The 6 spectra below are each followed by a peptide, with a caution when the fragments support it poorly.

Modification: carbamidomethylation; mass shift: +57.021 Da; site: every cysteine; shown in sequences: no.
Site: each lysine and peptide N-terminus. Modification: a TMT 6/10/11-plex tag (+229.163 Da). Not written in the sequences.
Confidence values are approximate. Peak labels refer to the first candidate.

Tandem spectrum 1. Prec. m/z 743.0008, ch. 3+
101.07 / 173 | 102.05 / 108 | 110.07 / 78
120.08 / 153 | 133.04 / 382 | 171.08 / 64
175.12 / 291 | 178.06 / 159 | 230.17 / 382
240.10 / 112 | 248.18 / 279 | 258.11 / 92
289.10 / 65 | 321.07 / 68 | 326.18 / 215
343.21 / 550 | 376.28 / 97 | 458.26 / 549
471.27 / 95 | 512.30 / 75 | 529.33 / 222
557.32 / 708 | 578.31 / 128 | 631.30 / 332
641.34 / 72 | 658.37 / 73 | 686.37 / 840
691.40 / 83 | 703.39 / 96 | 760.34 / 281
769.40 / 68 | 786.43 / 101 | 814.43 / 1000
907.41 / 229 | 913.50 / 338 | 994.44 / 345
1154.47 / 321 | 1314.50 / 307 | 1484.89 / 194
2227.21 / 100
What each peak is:
m/z 175.12: y1
m/z 343.21: y3
m/z 471.27: y4
m/z 631.30: y5
m/z 760.34: y6
m/z 907.41: y7
m/z 994.44: y8
m/z 1154.47: y9
m/z 1314.50: y10
m/z 458.26: b2
m/z 557.32: b3
m/z 686.37: b4
m/z 814.43: b5
m/z 913.50: b6
m/z 326.18: y3-NH3
m/z 529.33: a3
m/z 658.37: a4
m/z 786.43: a5
m/z 240.10: int EQ-H2O
m/z 258.11: int EQ
m/z 289.10: int CQ
m/z 321.07: int CC
m/z 101.07: Imm-Q
m/z 102.05: Imm-E
m/z 120.08: Imm-F
m/z 133.04: Imm-C(cam)
m/z 230.17: whole tag
Top candidate: NNVEQVCCSFECQPAR
Probability correct: 0.99
Lower-ranked matches: none
Bonds covered: 13 of 15
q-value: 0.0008
Protein match: Collagen alpha-1(VI) chain (COL6A1, P12109)

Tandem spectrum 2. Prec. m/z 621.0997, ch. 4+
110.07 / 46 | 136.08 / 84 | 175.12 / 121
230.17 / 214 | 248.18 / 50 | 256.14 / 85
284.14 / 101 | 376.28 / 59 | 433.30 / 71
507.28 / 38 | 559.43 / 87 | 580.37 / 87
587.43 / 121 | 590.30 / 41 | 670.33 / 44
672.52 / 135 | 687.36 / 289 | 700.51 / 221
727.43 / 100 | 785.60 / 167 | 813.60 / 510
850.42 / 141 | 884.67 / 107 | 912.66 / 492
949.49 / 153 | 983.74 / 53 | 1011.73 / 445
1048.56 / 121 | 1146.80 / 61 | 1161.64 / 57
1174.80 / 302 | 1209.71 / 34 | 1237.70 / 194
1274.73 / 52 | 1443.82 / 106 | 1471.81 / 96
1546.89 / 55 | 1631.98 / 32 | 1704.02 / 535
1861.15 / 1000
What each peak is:
m/z 376.28: y1
m/z 433.30: y2
m/z 580.37: y3
m/z 727.43: y4
m/z 507.28: b2
m/z 1237.70: b6
m/z 1471.81: b8
m/z 1209.71: a6
m/z 1443.82: a8
m/z 110.07: Imm-H
m/z 136.08: Imm-Y
m/z 230.17: whole tag
Top candidate: NYIEMKPHPWFFGK
Probability correct: 0.90
Lower-ranked matches: none
Bonds covered: 7 of 13
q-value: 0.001
Protein match: Growth factor receptor-bound protein 2 (GRB2, P62993)

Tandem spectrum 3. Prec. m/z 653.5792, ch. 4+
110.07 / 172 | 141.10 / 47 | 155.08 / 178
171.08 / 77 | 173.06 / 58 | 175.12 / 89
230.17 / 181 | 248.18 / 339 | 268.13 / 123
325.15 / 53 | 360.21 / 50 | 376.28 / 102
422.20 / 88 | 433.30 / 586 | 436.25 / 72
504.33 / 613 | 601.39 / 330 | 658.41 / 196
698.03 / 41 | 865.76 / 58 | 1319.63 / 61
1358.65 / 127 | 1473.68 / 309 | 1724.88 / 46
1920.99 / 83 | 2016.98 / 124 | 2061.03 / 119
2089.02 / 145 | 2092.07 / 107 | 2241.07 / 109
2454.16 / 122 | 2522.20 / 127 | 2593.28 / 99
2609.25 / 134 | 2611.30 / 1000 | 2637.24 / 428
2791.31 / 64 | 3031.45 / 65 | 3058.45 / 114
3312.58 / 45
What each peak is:
m/z 175.12: y1
m/z 360.21: b4 2+
m/z 1724.88: b11
m/z 2241.07: b16
m/z 2611.30: parent
m/z 230.17: whole tag
Top candidate: RGFEGSCSQKESEEGNPVR
Probability correct: 0.60
Lower-ranked matches: none

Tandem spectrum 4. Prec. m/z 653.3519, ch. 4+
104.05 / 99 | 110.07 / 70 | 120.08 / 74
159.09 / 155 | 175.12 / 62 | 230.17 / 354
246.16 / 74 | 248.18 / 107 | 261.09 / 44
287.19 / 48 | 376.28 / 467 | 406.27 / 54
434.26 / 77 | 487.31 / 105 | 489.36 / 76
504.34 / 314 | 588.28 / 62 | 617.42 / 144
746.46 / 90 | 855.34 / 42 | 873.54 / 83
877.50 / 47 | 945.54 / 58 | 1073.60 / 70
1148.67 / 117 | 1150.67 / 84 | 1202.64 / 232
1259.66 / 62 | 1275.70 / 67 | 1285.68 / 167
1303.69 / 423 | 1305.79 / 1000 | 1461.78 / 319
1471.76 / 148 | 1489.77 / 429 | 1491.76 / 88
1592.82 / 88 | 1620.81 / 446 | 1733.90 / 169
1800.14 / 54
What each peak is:
m/z 376.28: y1
m/z 504.34: y2
m/z 617.42: y3
m/z 746.46: y4
m/z 877.50: y5
m/z 588.28: b3
m/z 945.54: b4
m/z 1073.60: b5
m/z 1202.64: b6
m/z 1303.69: b7
m/z 1489.77: b8
m/z 1620.81: b9
m/z 1733.90: b10
m/z 487.31: y2-NH3
m/z 1285.68: b7-H2O
m/z 1471.76: b8-H2O
m/z 1275.70: a7
m/z 1461.78: a8
m/z 1592.82: a9
m/z 261.09: int ME
m/z 104.05: Imm-M
m/z 159.09: Imm-W
m/z 230.17: whole tag
Top candidate: ENDKQETWMLMELQK
Probability correct: 0.99
Lower-ranked matches: none
Bonds covered: 12 of 14
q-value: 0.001
Protein match: Desmoplakin (DSP, P15924)

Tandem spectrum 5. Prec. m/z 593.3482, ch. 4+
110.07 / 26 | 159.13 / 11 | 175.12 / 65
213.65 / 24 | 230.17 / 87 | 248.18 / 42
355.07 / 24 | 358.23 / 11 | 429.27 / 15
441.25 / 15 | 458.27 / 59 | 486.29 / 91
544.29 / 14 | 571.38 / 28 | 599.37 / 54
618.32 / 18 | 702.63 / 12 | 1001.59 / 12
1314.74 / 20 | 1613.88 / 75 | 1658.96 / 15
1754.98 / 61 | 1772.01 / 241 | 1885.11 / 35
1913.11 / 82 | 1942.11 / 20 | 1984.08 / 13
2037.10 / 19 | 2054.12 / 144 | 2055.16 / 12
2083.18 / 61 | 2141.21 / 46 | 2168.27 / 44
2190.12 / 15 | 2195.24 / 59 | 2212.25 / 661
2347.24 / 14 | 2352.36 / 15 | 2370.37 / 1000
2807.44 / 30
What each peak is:
m/z 175.12: y1
m/z 1772.01: y12
m/z 358.23: b1
m/z 486.29: b2
m/z 599.37: b3
m/z 2083.18: b13
m/z 1754.98: y12-NH3
m/z 571.38: a3
m/z 2370.37: parent
m/z 230.17: whole tag
Top candidate: QQLQESELQRKQQLR
Probability correct: 0.90
Lower-ranked matches: none
Bonds covered: 5 of 14
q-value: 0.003
Protein match: Centrosomal protein of 112 kDa (CEP112, Q8N8E3)

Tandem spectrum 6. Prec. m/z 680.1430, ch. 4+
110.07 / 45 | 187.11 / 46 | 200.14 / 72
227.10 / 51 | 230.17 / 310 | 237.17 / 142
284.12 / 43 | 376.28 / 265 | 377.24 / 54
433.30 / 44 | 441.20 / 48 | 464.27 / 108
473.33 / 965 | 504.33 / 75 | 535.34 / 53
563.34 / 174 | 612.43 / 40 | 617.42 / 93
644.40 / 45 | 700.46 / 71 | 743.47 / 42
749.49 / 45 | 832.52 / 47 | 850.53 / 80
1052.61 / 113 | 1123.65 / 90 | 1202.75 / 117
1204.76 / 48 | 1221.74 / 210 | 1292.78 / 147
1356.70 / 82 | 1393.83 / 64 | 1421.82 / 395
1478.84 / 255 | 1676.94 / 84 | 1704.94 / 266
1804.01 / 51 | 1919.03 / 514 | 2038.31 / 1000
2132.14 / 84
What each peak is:
m/z 376.28: y1
m/z 473.33: y2
m/z 237.17: y2 2+
m/z 700.46: y4
m/z 377.24: b1
m/z 464.27: b2
m/z 563.34: b3
m/z 1221.74: b7
m/z 1292.78: b8
m/z 1421.82: b9
m/z 1478.84: b10
m/z 1704.94: b12
m/z 1804.01: b13
m/z 1919.03: b14
m/z 2132.14: b16
m/z 535.34: a3
m/z 1393.83: a9
m/z 1676.94: a12
m/z 187.11: int SV
m/z 227.10: int PE
m/z 284.12: int EGP
m/z 441.20: int PEVD
m/z 230.17: whole tag
Top candidate: FSVPGFKAEGPEVDVNLPK
Probability correct: 0.99
Lower-ranked matches: none
Bonds covered: 14 of 18
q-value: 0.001
Protein match: Neuroblast differentiation-associated protein AHNAK (AHNAK, Q09666)

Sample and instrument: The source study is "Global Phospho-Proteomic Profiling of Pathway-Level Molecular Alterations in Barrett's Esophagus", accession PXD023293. Species sampled: Homo sapiens. Protein cleavage by trypsin. These spectra were measured on Q Exactive HF-X. These are deconvoluted peaks, so an ion of higher charge, the precursor included, can appear at its 1+ m/z.